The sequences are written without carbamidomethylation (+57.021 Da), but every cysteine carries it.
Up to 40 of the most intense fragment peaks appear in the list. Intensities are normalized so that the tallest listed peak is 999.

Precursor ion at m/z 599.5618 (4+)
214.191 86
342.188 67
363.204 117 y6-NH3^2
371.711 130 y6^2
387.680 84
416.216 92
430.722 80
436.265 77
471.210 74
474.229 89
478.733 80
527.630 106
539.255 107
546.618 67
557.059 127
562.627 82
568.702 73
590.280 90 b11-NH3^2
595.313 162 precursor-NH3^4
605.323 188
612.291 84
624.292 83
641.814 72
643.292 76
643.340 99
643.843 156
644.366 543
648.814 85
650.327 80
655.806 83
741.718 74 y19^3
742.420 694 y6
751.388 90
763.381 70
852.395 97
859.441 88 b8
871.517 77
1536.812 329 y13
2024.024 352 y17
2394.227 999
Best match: GDAKPDKFSYSDLTKPLTQQR
Confidence: 0.60
Alternative assignments: none
Precursor neutral mass: 2394.218 Da

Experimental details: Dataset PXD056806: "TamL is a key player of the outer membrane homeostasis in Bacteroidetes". The sample originates from Flavobacterium johnsoniae. Sample conditions: medium: CYE medium. enzyme=trypsin. MS instrument: timsTOF Pro.